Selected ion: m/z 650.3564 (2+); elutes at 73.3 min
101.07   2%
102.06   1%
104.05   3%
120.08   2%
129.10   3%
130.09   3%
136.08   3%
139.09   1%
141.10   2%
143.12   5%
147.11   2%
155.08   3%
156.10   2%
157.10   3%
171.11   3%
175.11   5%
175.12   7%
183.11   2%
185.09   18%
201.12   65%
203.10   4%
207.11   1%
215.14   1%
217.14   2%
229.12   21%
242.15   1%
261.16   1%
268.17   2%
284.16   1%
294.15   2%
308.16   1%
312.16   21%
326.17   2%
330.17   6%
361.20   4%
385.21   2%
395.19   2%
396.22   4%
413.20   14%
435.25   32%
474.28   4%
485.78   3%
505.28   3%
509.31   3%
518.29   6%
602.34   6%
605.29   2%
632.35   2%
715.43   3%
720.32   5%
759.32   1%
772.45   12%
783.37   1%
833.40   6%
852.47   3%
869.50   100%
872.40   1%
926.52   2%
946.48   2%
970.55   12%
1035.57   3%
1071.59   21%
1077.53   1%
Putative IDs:
1. N[Deamidated]ITTPGLQIWR	high
Modified residues: deamidation on N1
Explained intensity: 83%
Precursor neutral mass: 1298.698 Da
Peak labels:
| m/z | ion |
|---|---|
| 869.50 | y7 |
| 201.12 | a2 |
| 435.25 | y7++ |
| 312.16 | b3-H2O |
| 1071.59 | y9 |
| 229.12 | b2 |
| 185.09 | internal TT-H2O |
| 413.20 | b4-H2O |
| 970.55 | y8 |
| 772.45 | y6 |
| 175.12 | y1 |
| 330.17 | b3 |
| 602.34 | y4 |
| 175.11 | internal TT-CO |
| 143.12 | internal GL-CO |
| 361.20 | y2 |
| 396.22 | internal PGLQ |
| 474.28 | y3 |
| 203.10 | internal TT |
| 715.43 | y5 |
| 155.08 | internal PG |
| 852.47 | y7-NH3 |
| 485.78 | y8++ |
| 171.11 | internal GL |
| 509.31 | internal PGLQI |
| 268.17 | internal PGL |
| 101.07 | imm(Q) |
| 242.15 | internal LQ |
| 215.14 | internal IT |

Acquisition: Taxonomy: Homo sapiens. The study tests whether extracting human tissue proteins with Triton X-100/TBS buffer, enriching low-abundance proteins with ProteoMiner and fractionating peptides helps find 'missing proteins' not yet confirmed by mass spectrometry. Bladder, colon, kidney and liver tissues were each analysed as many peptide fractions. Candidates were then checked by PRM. Recorded for this sample: material: kidney tissue; method: LC-MS/MS, Q Exactive HF. The experiment used HCD for fragmentation.